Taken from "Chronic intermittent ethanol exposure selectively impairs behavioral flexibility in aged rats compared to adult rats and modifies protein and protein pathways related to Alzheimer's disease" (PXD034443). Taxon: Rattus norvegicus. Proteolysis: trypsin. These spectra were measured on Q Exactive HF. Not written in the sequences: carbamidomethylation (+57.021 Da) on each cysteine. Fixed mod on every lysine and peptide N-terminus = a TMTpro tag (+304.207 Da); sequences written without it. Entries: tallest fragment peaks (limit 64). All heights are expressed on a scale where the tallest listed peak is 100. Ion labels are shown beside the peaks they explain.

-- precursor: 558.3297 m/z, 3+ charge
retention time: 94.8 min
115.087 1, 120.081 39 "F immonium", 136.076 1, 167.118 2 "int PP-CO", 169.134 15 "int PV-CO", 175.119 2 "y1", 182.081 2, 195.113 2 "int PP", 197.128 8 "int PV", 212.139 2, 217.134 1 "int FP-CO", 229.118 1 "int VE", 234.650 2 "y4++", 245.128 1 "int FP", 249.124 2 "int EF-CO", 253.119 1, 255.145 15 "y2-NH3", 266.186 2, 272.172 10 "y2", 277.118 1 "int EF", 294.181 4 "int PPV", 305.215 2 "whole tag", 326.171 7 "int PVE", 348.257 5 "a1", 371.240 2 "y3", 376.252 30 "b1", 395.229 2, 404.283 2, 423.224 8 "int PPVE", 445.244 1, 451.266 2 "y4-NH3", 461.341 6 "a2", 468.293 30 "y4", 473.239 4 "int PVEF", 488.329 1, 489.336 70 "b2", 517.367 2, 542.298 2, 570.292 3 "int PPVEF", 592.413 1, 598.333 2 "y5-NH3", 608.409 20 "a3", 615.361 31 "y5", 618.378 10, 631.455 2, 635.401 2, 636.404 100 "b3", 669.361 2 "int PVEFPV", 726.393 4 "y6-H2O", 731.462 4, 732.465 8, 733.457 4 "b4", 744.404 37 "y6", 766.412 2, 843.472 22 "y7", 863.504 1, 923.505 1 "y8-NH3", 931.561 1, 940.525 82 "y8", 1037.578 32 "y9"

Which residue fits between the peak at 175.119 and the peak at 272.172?
gap=97.053; residue=proline (P); residue mass=97.053

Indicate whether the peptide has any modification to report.
Nope.

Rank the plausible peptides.
ALFPPVEFPVPR (confident)